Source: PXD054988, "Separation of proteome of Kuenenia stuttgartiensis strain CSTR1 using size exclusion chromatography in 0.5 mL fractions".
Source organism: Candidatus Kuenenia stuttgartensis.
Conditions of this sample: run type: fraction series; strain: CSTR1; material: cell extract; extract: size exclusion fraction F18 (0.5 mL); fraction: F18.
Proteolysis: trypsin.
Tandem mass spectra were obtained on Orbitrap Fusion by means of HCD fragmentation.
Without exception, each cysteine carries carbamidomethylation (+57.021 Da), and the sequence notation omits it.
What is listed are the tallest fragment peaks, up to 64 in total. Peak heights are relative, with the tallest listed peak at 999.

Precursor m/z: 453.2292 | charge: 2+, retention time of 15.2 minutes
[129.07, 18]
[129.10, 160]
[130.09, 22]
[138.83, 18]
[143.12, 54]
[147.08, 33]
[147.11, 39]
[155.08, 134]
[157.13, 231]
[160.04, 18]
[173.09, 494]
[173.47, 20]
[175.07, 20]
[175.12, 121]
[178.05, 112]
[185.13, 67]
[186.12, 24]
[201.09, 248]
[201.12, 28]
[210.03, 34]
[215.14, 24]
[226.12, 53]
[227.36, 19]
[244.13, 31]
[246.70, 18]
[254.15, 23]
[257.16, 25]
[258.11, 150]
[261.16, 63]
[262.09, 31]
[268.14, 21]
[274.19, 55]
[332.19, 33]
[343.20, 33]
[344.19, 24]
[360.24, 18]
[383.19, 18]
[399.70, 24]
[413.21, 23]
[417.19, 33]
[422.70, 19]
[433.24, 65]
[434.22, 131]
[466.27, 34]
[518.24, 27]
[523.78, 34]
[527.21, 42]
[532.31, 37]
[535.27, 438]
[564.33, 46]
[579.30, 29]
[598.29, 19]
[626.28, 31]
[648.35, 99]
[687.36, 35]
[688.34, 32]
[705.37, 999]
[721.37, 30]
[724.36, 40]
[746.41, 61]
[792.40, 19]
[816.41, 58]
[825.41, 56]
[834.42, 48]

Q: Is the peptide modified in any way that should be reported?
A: None.

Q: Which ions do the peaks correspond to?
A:
mz,ion
175.12,y1
274.19,y2
434.22,y3
535.27,y4
268.14,y4++
648.35,y5
705.37,y6
834.42,y7
201.09,b2
258.11,b3
257.16,y2-NH3
417.19,y3-NH3
518.24,y4-NH3
687.36,y6-H2O
688.34,y6-NH3
344.19,y6-H2O++
816.41,y7-H2O
173.09,a2
215.14,int(LT)
262.09,int(TC)

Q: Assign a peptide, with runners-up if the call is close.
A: AEGLTCVR
Posterior probability: 0.99
Further peaks fit a co-eluting peptide: ALENGKDVVTANK/3 at m/z 453.58, with y1 147.11, b2 185.13, y2 261.16, y3 332.19, y4 433.24, y5 532.31, y7 746.41